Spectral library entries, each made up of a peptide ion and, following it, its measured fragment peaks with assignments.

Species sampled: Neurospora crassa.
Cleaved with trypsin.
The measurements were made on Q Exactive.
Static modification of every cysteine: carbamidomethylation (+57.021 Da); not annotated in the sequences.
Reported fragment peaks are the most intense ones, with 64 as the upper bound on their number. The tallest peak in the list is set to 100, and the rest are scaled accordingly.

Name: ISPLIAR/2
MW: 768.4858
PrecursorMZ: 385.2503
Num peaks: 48
110.07 10
112.09 3 R-NH3 immonium
114.09 2
115.09 2
116.07 2
120.08 7
125.11 3
128.11 2
129.10 4
130.09 2
135.77 1
136.08 14
136.09 1
147.11 2
155.12 2
157.10 3 internal SP-CO
158.09 10 y1-NH3+
173.13 38 a2+
175.10 2
175.12 50 y1+
183.15 57 internal PL-CO
185.09 2 internal SP
185.13 2 internal IA
187.14 7
199.18 2 internal LI-CO
201.12 17 b2+
205.20 2
211.15 39 internal PL
227.17 2 internal LI
229.13 10 y2-NH3+
246.16 15 y2+
272.17 2
285.19 46 y5++
298.18 3 b3+
322.19 3
324.23 7 internal PLI
342.21 9 y3-NH3+
359.20 5
359.24 70 y3+
404.63 2
444.29 3
455.30 2 y4-NH3+
472.27 2
472.33 84 y4+
552.35 7 y5-NH3+
569.38 100 y5+
576.29 2
656.41 23 y6+
Reliability: strong
Other possibilities: LSPLLAR (very weak)

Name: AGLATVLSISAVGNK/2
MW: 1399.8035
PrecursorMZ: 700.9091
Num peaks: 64
110.07 48
120.08 28
129.10 52 y1-H2O+
130.09 17 y1-NH3+
136.08 35
143.12 12 internal GL-CO
147.11 24 y1+
155.08 15 internal AT-H2O
171.11 22 internal GL
173.09 12 internal AT
173.13 19 internal TV-CO
175.12 23
183.11 18 internal TV-H2O
185.09 14
185.17 12 internal VL-CO
197.13 17
201.12 27 internal TV
212.10 18
213.16 11 internal VL
226.12 15
228.13 12 internal AVG
242.15 100 b3+
244.13 11 y2-NH3+
254.15 27
261.16 18 y2+
268.17 23
283.14 33
285.19 16 a4+
296.20 22
297.20 11
298.18 10
301.15 13 y3-NH3+
311.17 19
313.19 20 b4+
318.18 81 y3+
323.17 11
325.19 31
341.18 35
359.19 15 internal SISA
367.23 12
368.23 13
382.21 17
383.23 12
396.23 41 b5-H2O+
401.29 24
414.21 18
417.25 44 y4+
424.26 32
440.25 21
450.27 15
454.27 16
458.26 12
467.30 12
488.29 33 y5+
495.30 26 b6-H2O+
516.31 15
575.32 68 y6+
629.40 20
688.40 24 y7+
775.43 71 y8+
789.43 43
888.52 73 y9+
987.58 25 y10+
1088.63 19 y11+
Reliability: very strong

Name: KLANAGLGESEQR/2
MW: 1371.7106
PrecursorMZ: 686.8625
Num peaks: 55
101.11 16 a1+
110.07 31
112.09 6 R-NH3 immonium
124.54 4
129.10 100
136.08 22
146.70 5
147.11 5
155.12 10
158.09 8 y1-NH3+
175.12 72 y1+
185.13 5 internal LA
197.16 11
224.18 5 b2-H2O+
224.45 4
239.09 5
242.19 5 b2+
246.18 5
257.16 8
266.15 6
269.12 5
276.17 10
284.16 5
295.06 22
303.18 30 y2+
313.22 8 b3+
323.05 16
365.22 6
373.26 35
382.25 5
385.17 8
410.24 4 b4-NH3+
413.17 26
423.23 18
430.27 55
501.30 9
519.25 8 y4+
543.27 5
571.32 5
617.32 7
704.35 25
705.32 44 y6+
730.80 5
818.40 19 y7+
829.43 8
875.42 58 y8+
890.41 29
946.45 37 y9+
992.48 9
1051.43 5
1060.50 30 y10+
1131.54 78 y11+
1244.63 36 y12+
1245.61 18
1283.94 6
Reliability: very strong

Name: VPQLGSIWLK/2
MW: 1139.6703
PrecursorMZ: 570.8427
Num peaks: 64
101.07 25 Q immonium
110.07 29
115.09 33
120.08 42
129.10 48 y1-H2O+
130.07 15
130.09 32 y1-NH3+
136.08 28
147.11 51 y1+
159.09 66 W immonium
169.13 34 a2+
175.12 14
183.15 7
184.07 11
187.09 7
193.10 6
197.13 27 b2+
198.12 23 internal PQ-CO
201.12 7 internal SI
209.09 7
214.16 10
223.16 11
226.12 100 internal PQ
233.17 4
240.13 8 internal LGS-H2O
243.15 7
251.15 13
258.14 6 internal LGS
260.20 28 y2+
272.18 12 internal IW-CO
300.17 19 internal IW
303.21 20
325.19 7 b3+
339.20 20 internal PQL
343.23 7
396.23 7 internal PQLG
399.14 7
436.25 8
444.23 15 internal GSIW
446.28 43 y3+
463.78 14 y8-H2O++
464.25 11
465.25 4
482.27 6
483.26 7 internal PQLGS
485.29 11
512.80 19 y9-NH3++
521.31 24 y9++
529.31 8
539.29 11
557.31 10
559.36 8 y4+
578.33 10
596.34 7 internal PQLGSI
646.39 8 y5+
668.34 10
703.41 46 y6+
729.43 21
772.39 4
816.50 67 y7+
926.54 4 y8-H2O+
927.54 25 y8-NH3+
928.52 10
944.55 23 y8+
Reliability: very strong